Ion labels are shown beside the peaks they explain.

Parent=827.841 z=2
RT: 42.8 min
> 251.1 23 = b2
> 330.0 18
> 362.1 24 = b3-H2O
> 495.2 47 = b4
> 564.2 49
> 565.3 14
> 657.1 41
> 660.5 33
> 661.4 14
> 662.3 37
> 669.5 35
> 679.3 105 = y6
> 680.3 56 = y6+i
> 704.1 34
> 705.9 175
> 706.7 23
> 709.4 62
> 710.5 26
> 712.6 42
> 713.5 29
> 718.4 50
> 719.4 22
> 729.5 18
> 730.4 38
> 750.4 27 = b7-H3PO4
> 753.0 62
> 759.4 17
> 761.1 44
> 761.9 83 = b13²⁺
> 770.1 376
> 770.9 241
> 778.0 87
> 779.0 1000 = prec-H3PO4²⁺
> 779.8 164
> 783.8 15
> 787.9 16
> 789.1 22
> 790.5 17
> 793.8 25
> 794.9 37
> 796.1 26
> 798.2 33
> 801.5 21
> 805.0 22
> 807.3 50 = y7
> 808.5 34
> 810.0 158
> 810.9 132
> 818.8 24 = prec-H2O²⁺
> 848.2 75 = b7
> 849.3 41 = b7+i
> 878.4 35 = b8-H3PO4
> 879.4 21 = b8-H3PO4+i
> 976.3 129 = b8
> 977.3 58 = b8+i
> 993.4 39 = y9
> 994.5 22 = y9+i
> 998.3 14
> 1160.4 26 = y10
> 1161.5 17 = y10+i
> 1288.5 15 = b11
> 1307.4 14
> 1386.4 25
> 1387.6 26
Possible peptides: {"HIEDS[Phospho]GEKPNTFSN": "very strong"}
Calculated mass: 1653.6672 Da
Explained intensity: 45%
From protein: Secretogranin-1 (Chgb, P16014)
Position in protein: 186-199
Organism: Mus musculus
Neutral mass: 1653.667 Da
Termini: one end was not made by the enzyme
Order taken from the database: H1-I2, E3-D4, G6-E7, P9-T11, F12-S13

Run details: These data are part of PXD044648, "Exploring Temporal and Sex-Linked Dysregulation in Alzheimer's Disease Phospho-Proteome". organism=Mus musculus. Experimental condition: material: hippocampus; time: 9 months of age; extract: TiO2-enriched phosphopeptides. Proteins were digested with trypsin. Precursors were fragmented using CID; instrument: LTQ Orbitrap Elite. The fragment scans are low resolution (about ±0.5 m/z).